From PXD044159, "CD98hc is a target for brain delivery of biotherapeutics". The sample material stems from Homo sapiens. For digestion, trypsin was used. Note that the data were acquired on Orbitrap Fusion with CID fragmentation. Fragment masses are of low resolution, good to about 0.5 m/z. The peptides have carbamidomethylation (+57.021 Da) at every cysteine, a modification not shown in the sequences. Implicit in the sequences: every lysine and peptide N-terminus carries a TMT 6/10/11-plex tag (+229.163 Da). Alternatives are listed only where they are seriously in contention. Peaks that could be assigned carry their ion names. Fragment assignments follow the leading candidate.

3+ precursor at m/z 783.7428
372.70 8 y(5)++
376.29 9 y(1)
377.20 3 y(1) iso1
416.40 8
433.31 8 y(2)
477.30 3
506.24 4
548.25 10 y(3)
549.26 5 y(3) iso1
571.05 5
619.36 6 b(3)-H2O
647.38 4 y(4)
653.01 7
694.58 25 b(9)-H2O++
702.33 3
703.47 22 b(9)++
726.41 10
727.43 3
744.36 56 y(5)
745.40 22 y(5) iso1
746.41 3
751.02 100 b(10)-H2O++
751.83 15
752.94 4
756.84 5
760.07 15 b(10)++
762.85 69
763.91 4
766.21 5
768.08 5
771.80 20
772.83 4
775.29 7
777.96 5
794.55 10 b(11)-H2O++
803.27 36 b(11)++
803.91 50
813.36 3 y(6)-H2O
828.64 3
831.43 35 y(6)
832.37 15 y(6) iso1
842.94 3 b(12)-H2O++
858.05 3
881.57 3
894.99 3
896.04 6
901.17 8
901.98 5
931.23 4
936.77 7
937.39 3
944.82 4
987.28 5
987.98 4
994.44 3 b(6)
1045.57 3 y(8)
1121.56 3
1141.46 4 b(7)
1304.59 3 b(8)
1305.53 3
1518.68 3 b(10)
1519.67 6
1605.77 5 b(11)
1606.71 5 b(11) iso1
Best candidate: PM[Oxidation]YDEIFYTLSPVDGK (65%); P[Oxidation]MYDEIFYTLSPVDGK (30%)
These differ only in where the modification sits.
Neutral mass: 2348.207 Da